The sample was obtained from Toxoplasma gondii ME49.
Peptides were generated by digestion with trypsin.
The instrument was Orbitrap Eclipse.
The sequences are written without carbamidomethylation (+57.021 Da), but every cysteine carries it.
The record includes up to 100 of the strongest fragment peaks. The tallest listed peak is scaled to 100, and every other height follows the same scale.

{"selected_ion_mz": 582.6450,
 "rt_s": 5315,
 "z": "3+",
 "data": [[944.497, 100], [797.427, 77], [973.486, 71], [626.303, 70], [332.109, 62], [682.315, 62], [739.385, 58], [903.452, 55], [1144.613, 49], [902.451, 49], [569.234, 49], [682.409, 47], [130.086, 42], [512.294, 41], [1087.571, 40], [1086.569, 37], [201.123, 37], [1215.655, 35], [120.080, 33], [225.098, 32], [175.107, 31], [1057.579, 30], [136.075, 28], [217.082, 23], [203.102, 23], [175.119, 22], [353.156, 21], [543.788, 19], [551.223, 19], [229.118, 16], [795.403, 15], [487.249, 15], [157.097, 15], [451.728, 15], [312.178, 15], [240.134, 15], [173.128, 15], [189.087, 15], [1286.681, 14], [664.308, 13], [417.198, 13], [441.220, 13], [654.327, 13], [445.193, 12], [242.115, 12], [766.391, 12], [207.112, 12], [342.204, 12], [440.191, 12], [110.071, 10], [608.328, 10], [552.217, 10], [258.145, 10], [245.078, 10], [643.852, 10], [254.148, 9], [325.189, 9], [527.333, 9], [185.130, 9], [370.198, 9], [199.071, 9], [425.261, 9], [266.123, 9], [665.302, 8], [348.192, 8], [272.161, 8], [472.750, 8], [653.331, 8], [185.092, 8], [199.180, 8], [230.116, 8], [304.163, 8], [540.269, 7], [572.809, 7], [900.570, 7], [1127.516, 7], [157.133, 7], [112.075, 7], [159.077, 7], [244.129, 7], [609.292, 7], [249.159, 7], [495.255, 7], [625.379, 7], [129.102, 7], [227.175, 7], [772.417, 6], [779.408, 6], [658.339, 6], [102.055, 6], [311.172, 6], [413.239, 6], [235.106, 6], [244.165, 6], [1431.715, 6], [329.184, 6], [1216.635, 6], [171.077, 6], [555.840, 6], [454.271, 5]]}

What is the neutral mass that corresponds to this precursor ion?
Multiplying (m/z − 1.00728) by 3 gives a neutral mass of 1744.913 Da.

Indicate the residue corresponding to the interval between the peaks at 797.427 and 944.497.
The residue mass of phenylalanine (F) is 147.068, which matches the gap of 147.070.

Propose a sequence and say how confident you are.
TTGSLAASLFDGLSIHR
Posterior probability: 99%
Not ruled out: n/a

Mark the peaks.
ion	m/z
y(8)	944.497
y(7)	797.427
y(10)	1144.613
y(4)	512.294
y(11)	1215.655
Imm-F	120.080
a(2)	175.107
y(9)	1057.579
b(2)	203.102
y(1)	175.119
y(2)	312.178
internal GSL-H2O	240.134
y(12)	1286.681
b(3)-H2O	242.115
Imm-H	110.071
y(11)²⁺	608.328
internal GSL	258.145
y(12)²⁺	643.852
internal SLA-H2O	254.148
y(3)	425.261
internal SLF	348.192
internal SLA	272.161
y(8)²⁺	472.750
b(2)-H2O	185.092
internal AAS	230.116
y(10)²⁺	572.809
y(5)	625.379
y(15)²⁺	772.417
y(7)-H2O	779.408
internal GSLA	329.184
b(13)-H2O	1216.635

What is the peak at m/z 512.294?
The ion y(4) accounts for m/z 512.294: the last 4 residues (SIHR), charge 1+.

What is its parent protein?
RSC6/BAF60A-like with A SWIB domain, related protein (TGME49_248120, S8G9L3), residues 291 to 307.